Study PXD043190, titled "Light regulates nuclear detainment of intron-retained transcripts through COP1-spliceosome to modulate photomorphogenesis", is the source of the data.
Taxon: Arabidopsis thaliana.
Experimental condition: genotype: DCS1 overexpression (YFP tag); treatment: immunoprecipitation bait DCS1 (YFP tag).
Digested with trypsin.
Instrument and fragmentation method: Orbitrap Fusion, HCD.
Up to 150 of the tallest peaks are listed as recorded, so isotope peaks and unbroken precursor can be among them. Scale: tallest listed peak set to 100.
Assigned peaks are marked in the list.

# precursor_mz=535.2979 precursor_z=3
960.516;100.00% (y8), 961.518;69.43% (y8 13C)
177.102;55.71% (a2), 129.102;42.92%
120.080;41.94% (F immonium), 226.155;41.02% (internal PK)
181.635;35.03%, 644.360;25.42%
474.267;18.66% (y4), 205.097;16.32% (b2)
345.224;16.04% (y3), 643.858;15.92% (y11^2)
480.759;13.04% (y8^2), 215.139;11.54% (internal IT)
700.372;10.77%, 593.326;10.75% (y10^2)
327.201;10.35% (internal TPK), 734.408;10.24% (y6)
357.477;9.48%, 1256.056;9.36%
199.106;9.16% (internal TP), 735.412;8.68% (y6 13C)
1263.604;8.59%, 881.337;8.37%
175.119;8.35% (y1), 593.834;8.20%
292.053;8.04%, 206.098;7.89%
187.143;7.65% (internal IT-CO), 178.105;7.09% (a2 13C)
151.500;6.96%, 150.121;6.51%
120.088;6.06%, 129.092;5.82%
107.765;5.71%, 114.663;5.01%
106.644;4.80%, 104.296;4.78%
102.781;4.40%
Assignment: GFITPKPEFIEGIR, 99%
PTMs: none; Formula: C76H118N18O20; Monoisotopic mass: 1602.8770 Da; Explained intensity: 68%; Bond coverage: 8 of 13; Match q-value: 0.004; Observed mass: 1602.872 Da; Peptide ends: one end was not made by the enzyme; Order taken from the database: G1-F2, P5-K6, P7-E8, F9-I10, G12-I13